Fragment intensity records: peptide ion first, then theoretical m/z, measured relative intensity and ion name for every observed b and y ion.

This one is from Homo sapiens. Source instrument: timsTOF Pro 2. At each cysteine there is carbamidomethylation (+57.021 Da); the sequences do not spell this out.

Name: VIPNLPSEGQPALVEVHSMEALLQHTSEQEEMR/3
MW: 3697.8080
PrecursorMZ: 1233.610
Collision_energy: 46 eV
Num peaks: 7
424.26 68 b4
537.34 90 b5
850.47 61 b8
908.38 100 y7
1035.55 44 b10
1332.64 16 y23++
1581.75 82 y28++

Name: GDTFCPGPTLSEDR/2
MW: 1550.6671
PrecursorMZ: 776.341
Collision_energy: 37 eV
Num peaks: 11
421.17 76 b4
506.22 71 y4
581.20 65 b5
619.30 59 y5
720.35 46 y6
735.28 67 b7
817.41 90 y7
874.43 53 y8
971.48 100 y9
1131.51 28 y10
1133.49 54 b11

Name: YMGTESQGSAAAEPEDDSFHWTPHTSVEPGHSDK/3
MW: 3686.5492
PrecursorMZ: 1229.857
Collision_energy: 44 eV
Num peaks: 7
640.30 69 y6
797.31 67 b7
854.33 90 b8
955.45 55 y9
1032.46 100 y18++
1089.98 85 y19++
1283.52 17 b13

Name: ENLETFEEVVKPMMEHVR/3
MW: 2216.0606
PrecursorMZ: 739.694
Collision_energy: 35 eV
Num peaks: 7
587.27 30 b5
671.33 18 y5
742.37 100 y12++
866.43 87 y14++
899.42 64 y7
987.49 52 y16++
1027.52 7 y8

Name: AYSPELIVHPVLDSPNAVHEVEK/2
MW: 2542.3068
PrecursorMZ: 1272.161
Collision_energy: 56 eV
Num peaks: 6
504.27 100 y4
661.32 75 b6
1010.53 45 b9
1109.56 89 y10
1337.67 61 y12
1434.76 66 b13

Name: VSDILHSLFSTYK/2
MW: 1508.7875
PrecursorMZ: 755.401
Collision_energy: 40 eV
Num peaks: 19
302.13 35 b3
310.18 41 y2
411.22 35 y3
415.22 26 b4
498.26 60 y4
528.30 41 b5
645.32 49 y5
665.36 49 b6
752.39 34 b7
758.41 74 y6
845.44 100 y7
865.48 29 b8
982.50 50 y8
1012.55 8 b9
1095.58 18 y9
1099.58 7 b10
1200.63 35 b11
1323.69 28 y11
1410.73 13 y12

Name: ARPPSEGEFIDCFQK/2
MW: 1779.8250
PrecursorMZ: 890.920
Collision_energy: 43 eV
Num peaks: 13
422.24 34 y3
422.25 100 b4
582.27 81 y4
638.33 75 b6
695.35 71 b7
697.30 48 y5
810.38 54 y6
824.39 45 b8
971.46 68 b9
1084.54 74 b10
1199.57 86 b11
1359.59 99 y11
1553.69 9 y13

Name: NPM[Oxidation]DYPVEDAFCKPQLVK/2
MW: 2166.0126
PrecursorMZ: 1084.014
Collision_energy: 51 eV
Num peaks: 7
359.14 39 b3
584.38 100 y5
637.23 57 b5
833.35 38 b7
872.50 30 y7
1148.46 42 b10
1530.80 36 y13

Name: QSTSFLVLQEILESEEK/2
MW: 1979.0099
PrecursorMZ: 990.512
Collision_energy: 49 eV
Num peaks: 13
404.18 72 b4
492.23 100 y4
551.25 45 b5
621.27 46 y5
664.33 70 b6
734.36 69 y6
847.44 12 y7
976.48 67 y8
1004.54 58 b9
1104.54 37 y9
1217.63 92 y10
1246.67 64 b11
1429.78 42 y12